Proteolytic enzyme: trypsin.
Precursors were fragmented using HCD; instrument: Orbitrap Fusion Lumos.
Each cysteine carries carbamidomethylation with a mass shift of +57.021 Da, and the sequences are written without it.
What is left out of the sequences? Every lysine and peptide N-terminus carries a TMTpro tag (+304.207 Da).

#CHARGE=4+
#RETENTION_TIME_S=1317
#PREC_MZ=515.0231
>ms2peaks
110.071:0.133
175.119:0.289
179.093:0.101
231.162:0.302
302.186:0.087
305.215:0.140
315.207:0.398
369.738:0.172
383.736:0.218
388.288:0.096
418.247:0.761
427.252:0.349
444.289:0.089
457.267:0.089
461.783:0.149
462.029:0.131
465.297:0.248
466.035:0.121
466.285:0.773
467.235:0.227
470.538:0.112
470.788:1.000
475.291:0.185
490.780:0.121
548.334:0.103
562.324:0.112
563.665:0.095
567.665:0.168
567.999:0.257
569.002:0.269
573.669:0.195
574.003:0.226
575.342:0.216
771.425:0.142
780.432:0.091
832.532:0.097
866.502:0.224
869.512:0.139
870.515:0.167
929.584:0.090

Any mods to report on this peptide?
Yes, this peptide has phosphorylation on S3 and phosphorylation on S5.

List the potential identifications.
{"RVS(ph)HS(ph)PPPKQR": "99%"}

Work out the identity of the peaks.
b3-H3PO4 2+ 315.207, b1 2+ 231.162, y1 175.119, y5 2+ 465.297, b5-H3PO4 2+ 467.235, b4-H3PO4 2+ 383.736, whole tag 305.215, imm H 110.071, y7-H3PO4 2+ 548.334, y4 832.532, y5 929.584